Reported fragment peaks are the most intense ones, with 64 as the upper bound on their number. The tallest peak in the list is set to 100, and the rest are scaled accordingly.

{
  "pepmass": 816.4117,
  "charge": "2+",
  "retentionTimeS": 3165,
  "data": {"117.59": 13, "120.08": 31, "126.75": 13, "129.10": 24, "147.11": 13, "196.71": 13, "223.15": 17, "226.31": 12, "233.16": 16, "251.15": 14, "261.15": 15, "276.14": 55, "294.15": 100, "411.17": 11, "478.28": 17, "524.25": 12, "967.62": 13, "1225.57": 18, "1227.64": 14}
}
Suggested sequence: GVHLAMEYLTQQNK
Assignment confidence: 90%
Theoretical neutral mass: 1630.8137 Da
Mass error: -3.0 ppm
Bonds covered: 5 of 13
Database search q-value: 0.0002
Measured neutral mass: 1630.809 Da
Marked peaks: a2 = 129.10; y1 = 147.11; internal HL-CO = 223.15; internal HL = 251.15; y2 = 261.15; b3-H2O = 276.14; b3 = 294.15; b5 = 478.28; y10 = 1225.57

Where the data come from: The specimen is from Nitrospira moscoviensis. Recorded for this sample: run type: fraction series; strain: M-1; genome: NZ_CP011801.1; material: cells; medium: NOB mineral salts medium with nitrite; setting: membrane bioreactor, steady state; extract: soluble protein fraction, high pH reversed-phase fractionated; fraction: high pH fraction 6. Proteolysis: trypsin. Tandem mass spectra were obtained on Q Exactive.